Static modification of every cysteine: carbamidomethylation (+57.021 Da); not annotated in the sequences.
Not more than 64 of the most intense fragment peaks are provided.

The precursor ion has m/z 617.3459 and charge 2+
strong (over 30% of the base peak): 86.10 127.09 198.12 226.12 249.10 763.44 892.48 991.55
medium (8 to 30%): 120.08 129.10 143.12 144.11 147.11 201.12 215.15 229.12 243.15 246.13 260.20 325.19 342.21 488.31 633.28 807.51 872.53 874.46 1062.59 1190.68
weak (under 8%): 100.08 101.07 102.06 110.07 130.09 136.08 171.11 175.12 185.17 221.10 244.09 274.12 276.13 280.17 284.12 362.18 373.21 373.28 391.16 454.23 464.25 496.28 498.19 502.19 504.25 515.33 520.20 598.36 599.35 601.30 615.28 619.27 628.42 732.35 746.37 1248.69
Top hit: K[Carbamyl]AVEFQDILK (90%)
PTMs: carbamylation on K1
Formula: C56H92N14O17
Calculated monoisotopic mass: 1232.6765 Da
Backbone bonds with an ion: 8 of 9
Neutral mass: 1232.677 Da
Order not shown by the fragments: F5-Q6
What each peak is: immonium L/I at 86.10, immonium Q at 101.07, immonium E at 102.06, immonium F at 120.08, y1-H2O at 129.10, y1-NH3 at 130.09, int. AV-CO at 143.12, a1 at 144.11, y1 at 147.11, int. AV at 171.11, int. VE-CO at 201.12, a2 at 215.15, b2-NH3 at 226.12, int. VE at 229.12, b2 at 243.15, int. QD at 244.09, y2 at 260.20, int. FQ at 276.13, b3-NH3 at 325.19, b3 at 342.21, y3 at 373.28, int. FQD at 391.16, b4-NH3 at 454.23, y4 at 488.31, y8++ at 496.28, int. VEFQ at 504.25, int. EFQD at 520.20, b5-NH3 at 601.30, y6 at 763.44, y7-H2O at 874.46, y7 at 892.48, y8 at 991.55, y9 at 1062.59

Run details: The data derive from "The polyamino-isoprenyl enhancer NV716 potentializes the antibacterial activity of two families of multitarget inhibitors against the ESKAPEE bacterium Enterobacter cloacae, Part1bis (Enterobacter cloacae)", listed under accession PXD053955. Source organism: Enterobacter cloacae. Digestion enzyme: trypsin. These spectra were measured on Q Exactive Plus. Fragments with a clear isotope pattern were recalculated as singly charged ions.